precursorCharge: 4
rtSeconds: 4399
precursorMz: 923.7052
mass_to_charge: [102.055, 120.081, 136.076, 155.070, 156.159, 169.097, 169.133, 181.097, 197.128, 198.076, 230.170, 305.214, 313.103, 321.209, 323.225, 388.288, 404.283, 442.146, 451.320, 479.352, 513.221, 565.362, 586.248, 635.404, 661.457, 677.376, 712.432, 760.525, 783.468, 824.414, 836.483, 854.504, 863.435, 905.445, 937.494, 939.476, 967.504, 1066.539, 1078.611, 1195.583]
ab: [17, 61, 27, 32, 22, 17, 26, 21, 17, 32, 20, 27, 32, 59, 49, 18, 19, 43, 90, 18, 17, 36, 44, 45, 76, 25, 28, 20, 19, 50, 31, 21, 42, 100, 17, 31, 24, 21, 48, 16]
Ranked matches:
#1 [TMTpro]-VGTDM[Oxidation]LEEQITAFEDYVQSM[Oxidation]DVAAFNK[TMTpro] (90%)
Elemental formula: C149[13C]14H253N33[15N]4O55S2 | Error: -0.4 ppm | Explained intensity: 35% | Cleavages seen: 11 of 26 | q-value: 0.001 | Protein: Elongation factor 1-beta (EEF1B2, P24534) | Protein's organism: Homo sapiens
Explained peaks: 451.320 (y1), 565.362 (y2), 712.432 (y3), 783.468 (y4), 854.504 (y5), 404.283 (b1), 677.376 (b4), 824.414 (b5), 937.494 (b6), 1066.539 (b7), 1195.583 (b8), 102.055 (Imm-E), 120.081 (Imm-F), 136.076 (Imm-Y), 305.214 (tag ion)

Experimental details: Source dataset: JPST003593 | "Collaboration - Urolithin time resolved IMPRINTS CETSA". Sample source (organism): Homo sapiens. Sample details: strain: HEK293; material: cells; fraction: 8. Cleavage enzyme: trypsin. Data were collected with HCD fragmentation on Q Exactive.